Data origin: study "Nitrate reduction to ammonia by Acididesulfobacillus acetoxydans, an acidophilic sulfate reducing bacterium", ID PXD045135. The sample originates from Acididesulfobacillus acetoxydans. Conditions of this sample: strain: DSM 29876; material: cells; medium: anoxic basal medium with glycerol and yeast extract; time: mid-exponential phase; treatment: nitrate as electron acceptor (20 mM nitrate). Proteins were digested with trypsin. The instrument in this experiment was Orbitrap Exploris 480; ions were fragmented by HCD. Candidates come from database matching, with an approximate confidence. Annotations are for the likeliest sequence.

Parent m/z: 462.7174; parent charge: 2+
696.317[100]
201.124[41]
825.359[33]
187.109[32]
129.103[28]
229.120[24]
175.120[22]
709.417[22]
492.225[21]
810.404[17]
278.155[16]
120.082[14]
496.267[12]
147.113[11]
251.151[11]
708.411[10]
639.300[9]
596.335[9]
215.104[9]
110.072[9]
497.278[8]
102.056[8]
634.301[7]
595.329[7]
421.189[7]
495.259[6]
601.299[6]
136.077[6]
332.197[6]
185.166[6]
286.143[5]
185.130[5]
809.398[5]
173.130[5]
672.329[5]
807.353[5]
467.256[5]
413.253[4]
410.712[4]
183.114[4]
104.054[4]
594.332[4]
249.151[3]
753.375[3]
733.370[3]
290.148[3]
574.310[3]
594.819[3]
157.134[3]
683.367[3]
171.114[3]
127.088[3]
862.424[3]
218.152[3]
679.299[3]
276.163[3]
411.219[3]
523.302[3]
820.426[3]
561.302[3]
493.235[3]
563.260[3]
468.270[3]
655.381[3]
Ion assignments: 175.120 y1; 290.148 y2; 421.189 y3; 492.225 y4; 639.300 y5; 696.317 y6; 825.359 y7; 229.120 b2; 286.143 b3; 679.299 y6-NH3; 807.353 y7-H2O; 201.124 a2; 102.056 imm E; 104.054 imm M; 120.082 imm F
Proposed peptides: {"VEGFAMDR": "confident, 99%"}
Modified residues: none
Formula: C39H61N11O13S
Monoisotopic mass: 923.4171 Da
From protein: Cytidylyltransferase (DEACI_2066, A0A8S0WI83)
Position in protein: 250-257
Taxon: Acididesulfobacillus acetoxydans
Measured neutral mass: 923.420 Da
Residues whose order the peaks leave open: none